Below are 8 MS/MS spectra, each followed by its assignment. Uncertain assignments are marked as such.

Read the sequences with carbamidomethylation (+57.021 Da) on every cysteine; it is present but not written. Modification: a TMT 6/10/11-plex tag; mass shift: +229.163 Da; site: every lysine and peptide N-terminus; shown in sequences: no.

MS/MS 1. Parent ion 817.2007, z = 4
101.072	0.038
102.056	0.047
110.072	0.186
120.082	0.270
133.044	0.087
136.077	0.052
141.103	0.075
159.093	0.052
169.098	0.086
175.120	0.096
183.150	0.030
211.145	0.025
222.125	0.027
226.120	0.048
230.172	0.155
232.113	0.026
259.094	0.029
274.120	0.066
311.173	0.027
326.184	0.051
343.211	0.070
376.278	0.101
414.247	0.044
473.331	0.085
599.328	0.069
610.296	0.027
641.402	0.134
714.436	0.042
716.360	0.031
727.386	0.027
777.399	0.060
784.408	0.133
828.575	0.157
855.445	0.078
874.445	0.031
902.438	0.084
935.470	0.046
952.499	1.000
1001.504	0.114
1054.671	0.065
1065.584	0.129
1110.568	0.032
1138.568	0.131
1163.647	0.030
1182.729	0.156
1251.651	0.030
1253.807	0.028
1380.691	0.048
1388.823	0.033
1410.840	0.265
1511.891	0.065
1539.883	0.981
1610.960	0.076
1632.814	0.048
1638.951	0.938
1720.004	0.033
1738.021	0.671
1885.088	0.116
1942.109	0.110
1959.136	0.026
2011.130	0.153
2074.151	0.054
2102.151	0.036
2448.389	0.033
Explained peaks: 101.072 imm. Q | 102.056 imm. E | 120.082 imm. F | 133.044 imm. C(cam) | 141.103 internal-PA-CO | 169.098 internal-PA | 175.120 y(1) | 183.150 internal-LP-CO | 211.145 internal-LP | 226.120 internal-PAG | 230.172 whole tag | 259.094 internal-EE | 326.184 y(3)-NH3 | 343.211 y(3) | 414.247 y(4) | 599.328 y(6) | 641.402 b(8)^2+ | 727.386 y(7) | 784.408 y(8) | 828.575 b(4) | 855.445 y(9) | 935.470 y(10)-NH3 | 952.499 y(10) | 1054.671 b(6) | 1065.584 y(11) | 1182.729 b(7) | 1410.840 b(9) | 1511.891 a(10) | 1539.883 b(10) | 1610.960 a(11) | 1638.951 b(11) | 1720.004 b(12)-H2O | 1738.021 b(12) | 1885.088 b(13) | 1942.109 b(14) | 2074.151 a(15) | 2102.151 b(15)
Likeliest peptide: AGLKPEQVEEVVFGCVLPAGQGQAPAR
P(correct): 99%
Organism: Cupriavidus necator
Observed mass: 3264.774 Da

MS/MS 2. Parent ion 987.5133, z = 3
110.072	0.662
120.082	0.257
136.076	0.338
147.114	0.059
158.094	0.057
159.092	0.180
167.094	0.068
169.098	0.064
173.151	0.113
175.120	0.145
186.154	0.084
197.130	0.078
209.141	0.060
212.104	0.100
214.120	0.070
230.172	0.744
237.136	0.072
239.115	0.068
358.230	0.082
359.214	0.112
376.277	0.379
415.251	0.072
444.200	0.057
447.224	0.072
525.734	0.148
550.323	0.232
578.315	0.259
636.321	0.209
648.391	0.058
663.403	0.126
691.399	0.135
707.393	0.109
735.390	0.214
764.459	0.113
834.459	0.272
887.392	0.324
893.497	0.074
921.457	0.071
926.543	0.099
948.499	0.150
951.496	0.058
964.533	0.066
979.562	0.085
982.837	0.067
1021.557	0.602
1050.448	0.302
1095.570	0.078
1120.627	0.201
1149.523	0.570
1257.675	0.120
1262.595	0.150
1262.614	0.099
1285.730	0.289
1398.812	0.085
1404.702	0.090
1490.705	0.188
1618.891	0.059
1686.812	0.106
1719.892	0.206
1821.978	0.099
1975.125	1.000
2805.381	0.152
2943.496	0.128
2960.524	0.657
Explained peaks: 120.082 imm. F | 136.076 imm. Y | 159.092 imm. W | 230.172 whole tag | 359.214 b(1) | 376.277 y(1) | 636.321 b(3) | 707.393 a(4) | 735.390 b(4) | 834.459 b(5) | 948.499 b(6) | 979.562 y(6) | 1095.570 b(7) | 2960.524 precursor
Likeliest peptide: EYNVVNFLGGNTNAQMGGWFRK
P(correct): 90%
Organism: Cupriavidus necator
Observed mass: 2959.518 Da

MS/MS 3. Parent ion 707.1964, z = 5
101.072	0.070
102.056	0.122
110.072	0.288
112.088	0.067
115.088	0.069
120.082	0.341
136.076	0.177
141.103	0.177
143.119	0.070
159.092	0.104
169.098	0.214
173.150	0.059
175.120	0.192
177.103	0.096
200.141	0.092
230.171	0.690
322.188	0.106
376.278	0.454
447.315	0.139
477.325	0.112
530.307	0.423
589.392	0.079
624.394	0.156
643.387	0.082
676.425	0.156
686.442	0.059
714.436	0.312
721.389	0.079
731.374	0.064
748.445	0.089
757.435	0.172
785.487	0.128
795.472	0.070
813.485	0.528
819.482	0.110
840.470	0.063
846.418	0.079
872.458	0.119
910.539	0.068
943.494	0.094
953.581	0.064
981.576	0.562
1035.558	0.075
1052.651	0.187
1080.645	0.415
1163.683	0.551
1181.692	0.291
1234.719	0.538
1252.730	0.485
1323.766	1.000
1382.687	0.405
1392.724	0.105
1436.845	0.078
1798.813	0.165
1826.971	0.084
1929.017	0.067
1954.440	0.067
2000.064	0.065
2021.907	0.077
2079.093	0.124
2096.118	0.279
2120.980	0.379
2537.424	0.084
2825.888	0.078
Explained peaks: 110.072 imm. H | 112.088 imm. R-NH3 | 120.082 imm. F | 141.103 internal-PA-CO | 169.098 internal-PA | 175.120 y(1) | 230.171 whole tag | 530.307 y(6) | 589.392 b(3) | 643.387 y(7) | 676.425 b(4) | 714.436 internal-PATSK | 757.435 y(8) | 785.487 a(5) | 795.472 b(5)-H2O | 813.485 b(5) | 872.458 y(9) | 910.539 b(6) | 943.494 y(10) | 953.581 a(7) | 981.576 b(7) | 1052.651 a(8) | 1080.645 b(8) | 1163.683 b(9)-H2O | 1181.692 b(9) | 1234.719 b(10)-H2O | 1252.730 b(10) | 1323.766 b(11) | 1382.687 y(14) | 1436.845 b(12) | 1826.971 y(16) | 2079.093 y(19)-NH3 | 2096.118 y(19)
Likeliest peptide: FIVSHPAVTAAIPATSKPPNMADNLGAGLGR
P(correct): 99%
Organism: Cupriavidus necator
Observed mass: 3530.946 Da

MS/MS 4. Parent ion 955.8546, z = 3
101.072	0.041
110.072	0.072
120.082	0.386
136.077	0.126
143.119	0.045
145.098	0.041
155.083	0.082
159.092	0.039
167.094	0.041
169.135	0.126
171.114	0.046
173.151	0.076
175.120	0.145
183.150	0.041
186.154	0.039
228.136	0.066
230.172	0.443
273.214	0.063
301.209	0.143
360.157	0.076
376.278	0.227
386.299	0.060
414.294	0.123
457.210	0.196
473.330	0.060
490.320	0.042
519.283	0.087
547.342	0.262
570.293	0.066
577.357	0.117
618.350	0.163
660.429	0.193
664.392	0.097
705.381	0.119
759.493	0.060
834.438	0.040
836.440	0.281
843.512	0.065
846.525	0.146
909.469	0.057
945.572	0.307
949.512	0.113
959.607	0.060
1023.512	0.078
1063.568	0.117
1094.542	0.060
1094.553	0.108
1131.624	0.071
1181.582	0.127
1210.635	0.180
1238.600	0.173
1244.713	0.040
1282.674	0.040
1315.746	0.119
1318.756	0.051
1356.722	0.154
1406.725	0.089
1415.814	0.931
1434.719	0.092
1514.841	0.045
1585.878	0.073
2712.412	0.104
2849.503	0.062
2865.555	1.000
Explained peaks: 120.082 imm. F | 230.172 whole tag | 360.157 internal-PFD | 376.278 y(1) | 457.210 internal-PPFD | 490.320 y(2) | 519.283 b(3) | 547.342 y(3) | 570.293 internal-PPFDL | 618.350 b(4) | 660.429 y(4) | 705.381 b(5) | 759.493 y(5) | 834.438 b(6)-H2O | 846.525 y(6) | 909.469 b(7) | 959.607 y(7) | 1023.512 b(8) | 1094.553 b(9) | 1181.582 b(10) | 1238.600 b(11) | 1318.756 y(10) | 1415.814 y(11)
Likeliest peptide: GTMVSFGNASGP[Oxidation]VPPFDLSVLGNK
P(correct): 70%
Alternatives: GTMVSFGNASGPVP[Oxidation]PFDLSVLGNK 15%
Organism: Cupriavidus necator
Observed mass: 2864.542 Da

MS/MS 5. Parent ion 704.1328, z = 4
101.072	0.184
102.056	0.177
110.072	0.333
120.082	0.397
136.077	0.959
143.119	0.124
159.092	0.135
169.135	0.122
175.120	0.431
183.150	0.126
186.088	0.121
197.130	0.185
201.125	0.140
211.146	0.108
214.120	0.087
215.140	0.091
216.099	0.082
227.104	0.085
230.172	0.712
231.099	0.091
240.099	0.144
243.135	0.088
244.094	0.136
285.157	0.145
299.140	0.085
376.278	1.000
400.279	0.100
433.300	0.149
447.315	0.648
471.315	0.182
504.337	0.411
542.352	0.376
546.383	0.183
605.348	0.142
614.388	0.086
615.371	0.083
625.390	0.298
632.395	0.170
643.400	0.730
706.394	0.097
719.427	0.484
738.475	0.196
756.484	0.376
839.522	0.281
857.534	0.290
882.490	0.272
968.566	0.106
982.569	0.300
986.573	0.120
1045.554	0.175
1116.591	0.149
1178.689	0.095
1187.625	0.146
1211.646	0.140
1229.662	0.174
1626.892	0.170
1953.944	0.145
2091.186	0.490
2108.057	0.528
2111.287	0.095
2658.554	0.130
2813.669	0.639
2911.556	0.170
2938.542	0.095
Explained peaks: 101.072 imm. Q | 102.056 imm. E | 136.077 imm. Y | 186.088 internal-AN | 197.130 internal-TL-H2O | 214.120 internal-NV | 215.140 internal-TL | 216.099 internal-SQ | 230.172 whole tag | 231.099 internal-TE | 244.094 internal-QD | 285.157 internal-ANV | 376.278 y(1) | 400.279 b(2) | 471.315 b(3) | 504.337 y(2) | 542.352 b(4) | 614.388 y(3)-H2O | 615.371 y(3)-NH3 | 625.390 b(5)-H2O | 632.395 y(3) | 643.400 b(5) | 719.427 y(4) | 738.475 b(6)-H2O | 756.484 b(6) | 839.522 b(7)-H2O | 857.534 b(7) | 882.490 y(5) | 968.566 b(8)-H2O | 986.573 b(8) | 1045.554 y(6) | 1116.591 y(7) | 1187.625 y(8) | 1211.646 b(10)-H2O | 1229.662 b(10) | 1626.892 b(14)
Likeliest peptide: GIAATLTEQDIANVAAYYSQQK
P(correct): 99%
Organism: Cupriavidus necator
Observed mass: 2812.502 Da

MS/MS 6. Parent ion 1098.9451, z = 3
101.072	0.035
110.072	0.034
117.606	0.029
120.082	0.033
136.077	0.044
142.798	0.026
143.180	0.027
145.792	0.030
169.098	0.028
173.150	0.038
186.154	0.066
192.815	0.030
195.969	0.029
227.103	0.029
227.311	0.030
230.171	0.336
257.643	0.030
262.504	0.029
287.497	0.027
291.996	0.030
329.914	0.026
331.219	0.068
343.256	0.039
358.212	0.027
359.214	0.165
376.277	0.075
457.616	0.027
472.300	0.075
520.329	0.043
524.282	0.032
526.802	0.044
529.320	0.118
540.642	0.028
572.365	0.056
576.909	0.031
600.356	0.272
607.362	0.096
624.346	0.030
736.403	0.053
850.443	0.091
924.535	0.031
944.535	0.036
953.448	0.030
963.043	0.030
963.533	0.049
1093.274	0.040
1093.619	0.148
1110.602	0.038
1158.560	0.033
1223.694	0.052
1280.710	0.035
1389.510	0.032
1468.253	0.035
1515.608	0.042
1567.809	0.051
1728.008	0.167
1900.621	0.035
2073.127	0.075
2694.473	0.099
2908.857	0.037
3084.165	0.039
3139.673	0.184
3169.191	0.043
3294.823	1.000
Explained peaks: 101.072 imm. Q | 120.082 imm. F | 230.171 whole tag | 331.219 a(1) | 359.214 b(1) | 376.277 y(1) | 472.300 b(2) | 520.329 y(3) | 524.282 internal-PLNQA | 529.320 b(3) | 572.365 a(4) | 600.356 b(4) | 607.362 y(4) | 736.403 y(5) | 850.443 y(6) | 924.535 b(7) | 963.043 b(14)^2+ | 963.533 y(7) | 1093.274 precursor-NH3^3+ | 1110.602 y(8) | 1223.694 y(9) | 1567.809 b(13) | 1728.008 y(11) | 2073.127 y(14) | 3294.823 precursor
Likeliest peptide: ELGAPLNQAVTEDKFLFLNESGSK
P(correct): 99%
Organism: Cupriavidus necator
Observed mass: 3293.813 Da

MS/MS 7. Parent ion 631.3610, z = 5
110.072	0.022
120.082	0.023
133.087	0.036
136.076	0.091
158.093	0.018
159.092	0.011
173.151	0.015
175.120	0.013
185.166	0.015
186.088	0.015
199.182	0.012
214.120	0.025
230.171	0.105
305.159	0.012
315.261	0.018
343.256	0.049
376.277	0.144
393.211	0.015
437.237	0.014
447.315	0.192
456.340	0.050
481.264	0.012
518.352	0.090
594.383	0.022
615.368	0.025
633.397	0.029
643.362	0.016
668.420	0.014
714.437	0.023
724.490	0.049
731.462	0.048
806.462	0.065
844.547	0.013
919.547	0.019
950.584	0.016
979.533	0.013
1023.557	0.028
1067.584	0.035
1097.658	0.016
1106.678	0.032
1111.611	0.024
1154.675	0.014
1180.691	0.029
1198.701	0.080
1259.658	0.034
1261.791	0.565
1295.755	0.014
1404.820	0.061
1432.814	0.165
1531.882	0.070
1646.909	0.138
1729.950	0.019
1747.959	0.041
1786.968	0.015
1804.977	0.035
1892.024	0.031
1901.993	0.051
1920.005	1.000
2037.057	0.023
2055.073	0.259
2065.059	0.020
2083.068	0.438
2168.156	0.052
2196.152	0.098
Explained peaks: 110.072 imm. H | 120.082 imm. F | 136.076 imm. Y | 158.093 internal-NA-CO | 186.088 internal-NA | 214.120 internal-VN | 230.171 whole tag | 376.277 y(1) | 447.315 y(2) | 518.352 y(3) | 615.368 y(4)-NH3 | 714.437 y(5)-NH3 | 724.490 b(2) | 731.462 y(5) | 844.547 y(6) | 950.584 b(4) | 1097.658 b(5) | 1180.691 b(6)-H2O | 1198.701 b(6) | 1295.755 b(7) | 1404.820 a(8) | 1432.814 b(8) | 1531.882 b(9) | 1646.909 b(10) | 1729.950 b(11)-H2O | 1747.959 b(11) | 1786.968 b(12)-H2O | 1804.977 b(12) | 1901.993 b(13)-H2O | 1920.005 b(13) | 2055.073 a(14) | 2065.059 b(14)-H2O | 2083.068 b(14) | 2168.156 a(15) | 2196.152 b(15)
Likeliest peptide: HKPEFTPHVDTGDYIIIVNAAK
P(correct): 99%
Organism: Cupriavidus necator
Observed mass: 3151.769 Da

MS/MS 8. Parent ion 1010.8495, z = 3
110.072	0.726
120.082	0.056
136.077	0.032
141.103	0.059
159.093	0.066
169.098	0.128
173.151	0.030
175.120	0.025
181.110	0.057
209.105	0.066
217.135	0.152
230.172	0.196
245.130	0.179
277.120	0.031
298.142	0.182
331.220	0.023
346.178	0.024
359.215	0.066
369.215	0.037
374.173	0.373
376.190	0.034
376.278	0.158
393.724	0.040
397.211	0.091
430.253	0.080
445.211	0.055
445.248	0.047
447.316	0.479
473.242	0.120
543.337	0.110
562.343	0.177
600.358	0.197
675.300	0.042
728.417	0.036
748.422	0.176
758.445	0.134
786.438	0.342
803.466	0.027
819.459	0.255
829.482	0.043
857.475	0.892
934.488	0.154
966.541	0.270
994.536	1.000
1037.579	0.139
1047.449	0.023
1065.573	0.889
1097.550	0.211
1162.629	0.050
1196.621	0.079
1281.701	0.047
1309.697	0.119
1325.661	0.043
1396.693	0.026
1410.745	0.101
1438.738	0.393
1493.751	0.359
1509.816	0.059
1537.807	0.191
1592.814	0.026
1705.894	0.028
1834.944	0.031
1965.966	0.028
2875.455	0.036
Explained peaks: 110.072 imm. H | 120.082 imm. F | 136.077 imm. Y | 141.103 internal-AP-CO | 159.093 imm. W | 169.098 internal-AP | 181.110 internal-AH-CO | 209.105 internal-AH | 217.135 internal-PF-CO | 230.172 whole tag | 245.130 internal-PF | 277.120 internal-FE | 298.142 internal-PAE | 331.220 a(1) | 359.215 b(1) | 374.173 internal-PFE | 376.190 internal-FEV | 376.278 y(1) | 397.211 internal-EVPA | 430.253 b(2) | 445.211 internal-APFE | 447.316 y(2) | 473.242 internal-PFEV | 543.337 b(3) | 562.343 y(3) | 600.358 b(4) | 675.300 internal-PAEVYD | 748.422 y(4) | 758.445 a(5) | 786.438 b(5) | 819.459 y(5) | 829.482 a(6) | 857.475 b(6) | 934.488 y(6) | 966.541 a(7) | 994.536 b(7) | 1037.579 a(8) | 1065.573 b(8) | 1097.550 y(7) | 1162.629 b(9) | 1196.621 y(8) | 1281.701 a(10) | 1309.697 b(10) | 1325.661 y(9) | 1396.693 y(10) | 1410.745 a(11) | 1438.738 b(11) | 1493.751 y(11) | 1509.816 a(12) | 1537.807 b(12) | 1592.814 y(12) | 1705.894 b(14) | 1834.944 b(15)
Likeliest peptide: EALGWAHAPFEVPAEVYDAWDAK
P(correct): 99%
Organism: Cupriavidus necator
Observed mass: 3029.527 Da

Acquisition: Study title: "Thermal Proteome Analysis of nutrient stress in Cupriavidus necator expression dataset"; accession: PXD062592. Origin (species): Cupriavidus necator H16. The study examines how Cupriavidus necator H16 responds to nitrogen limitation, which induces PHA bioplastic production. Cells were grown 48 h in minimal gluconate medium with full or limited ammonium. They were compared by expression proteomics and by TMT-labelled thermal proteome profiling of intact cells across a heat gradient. Proteolysis was carried out with trypsin. For these measurements the instrument was Q Exactive. Fragments with a clear isotope pattern were recalculated as singly charged ions.